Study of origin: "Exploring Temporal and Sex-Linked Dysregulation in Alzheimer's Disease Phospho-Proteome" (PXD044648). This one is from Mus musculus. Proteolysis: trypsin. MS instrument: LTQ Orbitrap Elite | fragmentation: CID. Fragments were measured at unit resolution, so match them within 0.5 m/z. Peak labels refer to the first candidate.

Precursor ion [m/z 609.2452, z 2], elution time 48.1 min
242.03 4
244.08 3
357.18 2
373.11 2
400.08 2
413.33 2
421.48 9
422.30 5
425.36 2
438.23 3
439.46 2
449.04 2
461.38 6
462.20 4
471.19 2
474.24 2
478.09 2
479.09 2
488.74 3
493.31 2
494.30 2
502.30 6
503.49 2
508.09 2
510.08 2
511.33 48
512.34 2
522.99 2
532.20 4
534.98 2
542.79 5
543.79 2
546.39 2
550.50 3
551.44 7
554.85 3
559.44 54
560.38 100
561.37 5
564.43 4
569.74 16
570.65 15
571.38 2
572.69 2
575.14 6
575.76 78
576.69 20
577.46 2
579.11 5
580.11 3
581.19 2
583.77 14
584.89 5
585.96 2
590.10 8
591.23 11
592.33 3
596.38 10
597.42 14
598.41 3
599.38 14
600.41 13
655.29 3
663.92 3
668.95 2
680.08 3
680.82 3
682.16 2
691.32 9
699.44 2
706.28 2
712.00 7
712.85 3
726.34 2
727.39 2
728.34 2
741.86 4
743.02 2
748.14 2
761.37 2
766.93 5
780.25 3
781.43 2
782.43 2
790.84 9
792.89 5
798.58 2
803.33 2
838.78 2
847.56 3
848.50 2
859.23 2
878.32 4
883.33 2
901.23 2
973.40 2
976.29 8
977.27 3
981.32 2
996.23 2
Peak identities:
242.03	b3
438.23	b5
560.38	precursor-H3PO4^2
596.38	y5-NH3
780.25	y6
803.33	b8-H3PO4
878.32	y8-H3PO4
973.40	b10-H3PO4
976.29	y8
977.27	y8 M+1
Possible sequences:
* GPSPVS(ph)S(ph)EGIK (confidence 0.98)
Share of listed intensity explained: 20%; Protein's organism: Mus musculus